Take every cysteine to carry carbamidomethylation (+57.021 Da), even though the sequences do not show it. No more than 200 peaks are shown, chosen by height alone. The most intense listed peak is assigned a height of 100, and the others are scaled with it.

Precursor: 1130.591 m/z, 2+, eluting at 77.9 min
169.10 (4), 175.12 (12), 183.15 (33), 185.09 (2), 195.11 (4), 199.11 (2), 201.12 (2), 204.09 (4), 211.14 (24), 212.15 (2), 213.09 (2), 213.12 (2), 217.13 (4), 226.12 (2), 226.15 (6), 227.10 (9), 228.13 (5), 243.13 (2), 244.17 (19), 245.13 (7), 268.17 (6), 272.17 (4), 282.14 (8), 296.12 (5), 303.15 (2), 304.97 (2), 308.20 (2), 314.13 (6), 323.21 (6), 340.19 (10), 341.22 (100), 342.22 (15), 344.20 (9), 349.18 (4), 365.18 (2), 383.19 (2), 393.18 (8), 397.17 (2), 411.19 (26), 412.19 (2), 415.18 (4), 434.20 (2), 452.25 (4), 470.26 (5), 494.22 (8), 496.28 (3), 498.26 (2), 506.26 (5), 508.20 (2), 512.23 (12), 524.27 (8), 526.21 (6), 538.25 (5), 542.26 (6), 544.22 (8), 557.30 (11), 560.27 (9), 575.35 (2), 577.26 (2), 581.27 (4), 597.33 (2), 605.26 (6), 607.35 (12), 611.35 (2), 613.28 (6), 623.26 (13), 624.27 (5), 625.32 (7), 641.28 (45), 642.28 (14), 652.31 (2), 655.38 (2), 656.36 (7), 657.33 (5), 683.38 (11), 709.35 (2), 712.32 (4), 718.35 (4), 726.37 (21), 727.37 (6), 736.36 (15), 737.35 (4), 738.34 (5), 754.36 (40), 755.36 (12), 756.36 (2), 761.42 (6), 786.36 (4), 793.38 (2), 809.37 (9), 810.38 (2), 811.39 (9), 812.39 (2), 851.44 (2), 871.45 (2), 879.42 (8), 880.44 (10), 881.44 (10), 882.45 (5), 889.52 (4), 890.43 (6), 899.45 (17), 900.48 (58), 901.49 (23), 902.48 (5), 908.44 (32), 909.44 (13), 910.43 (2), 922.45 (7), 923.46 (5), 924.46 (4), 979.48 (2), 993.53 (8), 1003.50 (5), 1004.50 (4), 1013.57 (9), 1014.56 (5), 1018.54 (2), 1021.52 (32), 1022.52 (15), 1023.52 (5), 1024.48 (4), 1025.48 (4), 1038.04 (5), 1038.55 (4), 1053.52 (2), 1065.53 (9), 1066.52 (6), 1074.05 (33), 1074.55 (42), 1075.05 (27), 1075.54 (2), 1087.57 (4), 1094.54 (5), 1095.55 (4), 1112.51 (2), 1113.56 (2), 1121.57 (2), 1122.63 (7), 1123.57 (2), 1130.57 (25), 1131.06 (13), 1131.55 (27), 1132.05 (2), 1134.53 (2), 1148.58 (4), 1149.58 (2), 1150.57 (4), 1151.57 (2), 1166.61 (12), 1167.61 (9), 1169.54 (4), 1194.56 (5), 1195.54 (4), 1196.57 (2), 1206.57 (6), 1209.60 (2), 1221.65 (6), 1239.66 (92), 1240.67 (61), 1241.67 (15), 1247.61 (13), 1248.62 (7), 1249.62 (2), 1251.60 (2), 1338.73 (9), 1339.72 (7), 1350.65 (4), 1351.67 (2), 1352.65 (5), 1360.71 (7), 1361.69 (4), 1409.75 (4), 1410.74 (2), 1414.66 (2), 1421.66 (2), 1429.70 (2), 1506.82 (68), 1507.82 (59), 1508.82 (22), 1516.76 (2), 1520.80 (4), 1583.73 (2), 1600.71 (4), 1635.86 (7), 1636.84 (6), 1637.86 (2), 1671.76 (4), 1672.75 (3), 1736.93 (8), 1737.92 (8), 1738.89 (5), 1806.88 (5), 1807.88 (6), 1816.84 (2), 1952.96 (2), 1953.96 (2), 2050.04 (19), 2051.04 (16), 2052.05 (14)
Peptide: LPPSETEPAVPEIPFVSEPPK [high, 99%]
PTMs: none
Source protein: Pyruvate carboxylase (DPMN_097245, A0A9D4LCL5)
Residues: 539-559
Precursor neutral mass: 2259.167 Da
Fragment matches: int(PA) (169.10); a2 (183.15); int(PS) (185.09); int(PP) (195.11); int(EP-CO) (199.11); b2 (211.14); b2 M+1 (212.15); int(PF-CO) (217.13); y2-H2O (226.15); int(EP) (227.10); int(EI) (243.13); y2 (244.17); int(PF) (245.13); int(PAV) (268.17); int(PPS) (282.14); int(PSE-H2O) (296.12); b3 (308.20); int(PSE) (314.13); y3-H2O (323.21); int(PEI) (340.19); y3 (341.22); y3 M+1 (342.22); int(PFV) (344.20); int(PPSE) (411.19); int(PPSE) M+1 (412.19); int(PSET) (415.18); y4-H2O (452.25); y4 (470.26); b5-H2O (506.26); int(PPSET) (512.23); b5 (524.27); int(PSETE) (544.22); y5 (557.30); int(PFVSE) (560.27); a6 (597.33); int(PAVPEI) (607.35); b6 (625.32); int(PPSETE) (641.28); int(PPSETE) M+1 (642.28); y6 (656.36); int(PFVSEP) (657.33); int(PEIPFV) (683.38); a7 (726.37); a7 M+1 (727.37); b7-H2O (736.36); b7 (754.36); b7 M+1 (755.36); b7 M+2 (756.36); y8 (900.48); y8 M+1 (901.49); b9 (922.45); a10 (993.53); b10-H2O (1003.50); b10-H2O M+1 (1004.50); y9 (1013.57); b10 (1021.52); b10 M+1 (1022.52); b10 M+2 (1023.52); y20-NH3 2+ (1065.53); y20 2+ (1074.05); y20 2+ M+1 (1074.55); y20 2+ M+2 (1075.05); y20 2+ M+3 (1075.54); y11-H2O (1221.65); y11 (1239.66); y11 M+1 (1240.67); y11 M+2 (1241.67); b12 (1247.61); b12 M+1 (1248.62); b12 M+2 (1249.62); y12 (1338.73); b13 (1360.71); y14 (1506.82); y14 M+1 (1507.82); y14 M+2 (1508.82); y15 (1635.86); y16 (1736.93); y16 M+1 (1737.92); y19 (2050.04); y19 M+1 (2051.04); y19 M+2 (2052.05)

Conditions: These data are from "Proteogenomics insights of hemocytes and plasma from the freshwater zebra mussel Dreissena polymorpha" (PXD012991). Sampled organism(s): Dreissena polymorpha. Digestion enzyme: trypsin. Note that the instrument was Q Exactive.